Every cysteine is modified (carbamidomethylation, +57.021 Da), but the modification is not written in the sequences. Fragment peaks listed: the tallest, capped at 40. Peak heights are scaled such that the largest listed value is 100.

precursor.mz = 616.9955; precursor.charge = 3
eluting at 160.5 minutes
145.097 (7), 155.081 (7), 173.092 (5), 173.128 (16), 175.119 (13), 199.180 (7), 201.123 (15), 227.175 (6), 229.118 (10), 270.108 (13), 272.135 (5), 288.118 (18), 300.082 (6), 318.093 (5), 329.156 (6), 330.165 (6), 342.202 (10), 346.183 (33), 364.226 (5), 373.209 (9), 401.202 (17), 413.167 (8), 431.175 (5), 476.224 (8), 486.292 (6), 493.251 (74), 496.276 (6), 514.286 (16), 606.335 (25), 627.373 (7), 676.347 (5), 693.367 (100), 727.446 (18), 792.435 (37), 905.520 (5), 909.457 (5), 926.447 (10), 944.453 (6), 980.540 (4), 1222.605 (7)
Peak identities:
693.367  y6
493.251  y4
792.435  y7
346.183  y3
606.335  y5
288.118  b3
401.202  b4
514.286  b5
173.128  int(SL-CO)
201.123  int(SL)
270.108  b3-H2O
175.119  y1
926.447  b9-H2O
229.118  int(DL)
342.202  int(DLL)
373.209  a4
476.224  y4-NH3
627.373  b6
199.180  int(LL-CO)
1222.605  y11
155.081  b2-H2O
145.097  a2
944.453  b9
486.292  a5
300.082  int(DDS-H2O)
496.276  b5-H2O
227.175  int(LL)
329.156  y3-NH3
330.165  int(TDL)
173.092  b2
905.520  y8
272.135  y2-NH3
318.093  int(DDS)
676.347  y6-NH3
431.175  int(LDDS)
Peptide call: ATDLLLDDSLVSLFGNR
Confidence: 99%
Mods: none; Formula: C81H133N21O28; Precursor error: +1.0 ppm; Share of listed intensity explained: 93%; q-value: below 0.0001; Protein's organism: Mus musculus; Observed mass: 1847.965 Da

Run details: Organism: Mus musculus. Sample details: material: whole brain; genotype: wild type (Grb2 fl/fl control). The protease here was trypsin. Instrument = Q Exactive Plus; fragmentation = HCD.